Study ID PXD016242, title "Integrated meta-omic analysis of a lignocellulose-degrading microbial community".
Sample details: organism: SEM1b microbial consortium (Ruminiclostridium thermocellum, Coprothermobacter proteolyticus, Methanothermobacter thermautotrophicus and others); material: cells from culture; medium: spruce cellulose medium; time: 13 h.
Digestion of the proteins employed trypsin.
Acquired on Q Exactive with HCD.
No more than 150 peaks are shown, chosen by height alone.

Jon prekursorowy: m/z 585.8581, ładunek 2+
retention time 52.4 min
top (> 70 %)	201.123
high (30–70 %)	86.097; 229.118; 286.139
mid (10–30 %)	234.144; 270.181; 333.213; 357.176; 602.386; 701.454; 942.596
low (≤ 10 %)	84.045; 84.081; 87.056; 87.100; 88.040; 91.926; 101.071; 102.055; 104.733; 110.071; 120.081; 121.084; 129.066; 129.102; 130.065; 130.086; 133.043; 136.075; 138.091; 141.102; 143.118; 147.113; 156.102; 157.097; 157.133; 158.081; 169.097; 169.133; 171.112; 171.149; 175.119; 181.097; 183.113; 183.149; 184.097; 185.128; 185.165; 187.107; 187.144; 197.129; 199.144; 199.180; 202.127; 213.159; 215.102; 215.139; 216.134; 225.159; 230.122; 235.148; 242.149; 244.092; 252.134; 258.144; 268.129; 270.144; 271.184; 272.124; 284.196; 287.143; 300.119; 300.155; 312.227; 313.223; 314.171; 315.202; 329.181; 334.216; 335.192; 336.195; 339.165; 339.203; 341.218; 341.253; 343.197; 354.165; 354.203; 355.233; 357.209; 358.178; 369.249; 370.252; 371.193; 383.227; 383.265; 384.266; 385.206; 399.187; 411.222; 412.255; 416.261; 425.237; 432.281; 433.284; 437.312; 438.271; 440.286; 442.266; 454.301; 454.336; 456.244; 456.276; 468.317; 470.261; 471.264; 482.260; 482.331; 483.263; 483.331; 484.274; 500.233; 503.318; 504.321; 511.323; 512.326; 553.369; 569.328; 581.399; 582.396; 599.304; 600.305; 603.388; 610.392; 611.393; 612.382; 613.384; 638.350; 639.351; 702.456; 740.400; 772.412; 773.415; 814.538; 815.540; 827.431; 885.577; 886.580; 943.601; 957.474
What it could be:
  DLGALVVAVVSK	0.99
Modifications: none
Formula: C53H95N13O16
Precursor error: -0.3 ppm
Intensity explained: 75%
Fragment ions: 84.08 [imm K-NH3], 86.10 [imm L/I], 87.10 [imm L/I 13C], 88.04 [a1], 101.07 [int(GA-CO)], 129.07 [int(GA)], 129.10 [y1-H2O], 130.09 [y1-NH3], 143.12 [int(LG-CO)], 147.11 [y1], 157.13 [int(AL-CO)], 169.10 [int(VS-H2O)], 171.11 [int(LG)], 171.15 [int(VV-CO)], 185.13 [int(AL)], 185.17 [int(LV-CO)], 187.11 [int(VS)], 199.14 [int(VV)], 201.12 [a2], 202.13 [a2 13C], 213.16 [int(LV)], 216.13 [y2-H2O], 229.12 [b2], 230.12 [b2 13C], 234.14 [y2], 235.15 [y2 13C], 242.15 [int(LGA)], 258.14 [a3], 268.13 [b3-H2O], 270.18 [int(VVA)], 271.18 [int(VVA) 13C], 284.20 [int(ALV)], 286.14 [b3], 287.14 [b3 13C], 312.23 [int(LVV)], 315.20 [y3-H2O], 329.18 [a4], 333.21 [y3], 334.22 [y3 13C], 339.17 [b4-H2O], 341.22 [int(GALV)], 355.23 [int(LGAL)], 357.18 [b4], 358.18 [b4 13C], 369.25 [int(VVAV)], 370.25 [int(VVAV) 13C], 383.27 [int(ALVV)], 384.27 [int(ALVV) 13C], 432.28 [y4], 433.28 [y4 13C], 442.27 [a5], 470.26 [b5], 471.26 [b5 13C], 503.32 [y5], 504.32 [y5 13C], 569.33 [b6], 602.39 [y6], 603.39 [y6 13C], 701.45 [y7], 702.46 [y7 13C], 814.54 [y8], 815.54 [y8 13C], 885.58 [y9], 886.58 [y9 13C], 942.60 [y10], 943.60 [y10 13C]